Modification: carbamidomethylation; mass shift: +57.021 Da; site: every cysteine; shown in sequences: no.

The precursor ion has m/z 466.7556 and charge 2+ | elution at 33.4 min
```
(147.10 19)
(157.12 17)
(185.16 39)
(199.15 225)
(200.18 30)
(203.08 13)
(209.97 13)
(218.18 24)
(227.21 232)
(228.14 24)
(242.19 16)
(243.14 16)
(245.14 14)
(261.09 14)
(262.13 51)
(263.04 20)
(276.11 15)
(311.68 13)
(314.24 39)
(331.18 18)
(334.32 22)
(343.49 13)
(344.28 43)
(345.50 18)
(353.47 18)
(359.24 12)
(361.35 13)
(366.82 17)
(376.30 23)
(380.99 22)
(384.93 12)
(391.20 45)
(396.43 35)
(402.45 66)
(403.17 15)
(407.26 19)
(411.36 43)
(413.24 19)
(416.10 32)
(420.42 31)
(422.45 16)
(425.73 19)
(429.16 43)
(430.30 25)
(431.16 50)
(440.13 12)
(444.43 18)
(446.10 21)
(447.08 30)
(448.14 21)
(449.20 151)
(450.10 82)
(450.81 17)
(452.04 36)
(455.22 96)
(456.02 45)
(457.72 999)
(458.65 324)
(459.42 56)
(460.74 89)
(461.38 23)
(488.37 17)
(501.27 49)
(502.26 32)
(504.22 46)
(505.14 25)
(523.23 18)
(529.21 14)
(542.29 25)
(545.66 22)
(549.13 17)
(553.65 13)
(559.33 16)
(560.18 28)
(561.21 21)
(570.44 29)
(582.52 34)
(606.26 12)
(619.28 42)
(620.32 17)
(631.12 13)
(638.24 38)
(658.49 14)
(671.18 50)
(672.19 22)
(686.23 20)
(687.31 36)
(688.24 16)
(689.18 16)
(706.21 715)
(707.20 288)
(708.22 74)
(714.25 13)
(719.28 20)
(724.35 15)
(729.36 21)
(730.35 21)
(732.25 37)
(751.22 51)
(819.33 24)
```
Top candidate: LLSDLESR
Posterior probability: 99%
Precursor mass error: -0.9 ppm; Bonds covered: 6 of 7; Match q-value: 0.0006; Measured neutral mass: 931.497 Da; Order not fixed by the main ion series: S7-R8
Explained peaks:
457.72 → precursor-H2O++
706.21 → y6
707.20 → y6 13C
227.21 → b2
199.15 → a2
262.13 → y2
504.22 → y4
391.20 → y3
429.16 → b4
619.28 → y5
314.24 → b3
542.29 → b5
819.33 → y7
620.32 → y5 13C

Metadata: The proteins had been digested by trypsin. The peptide ions were fragmented by CID. Fragment m/z values are accurate only to about 0.5.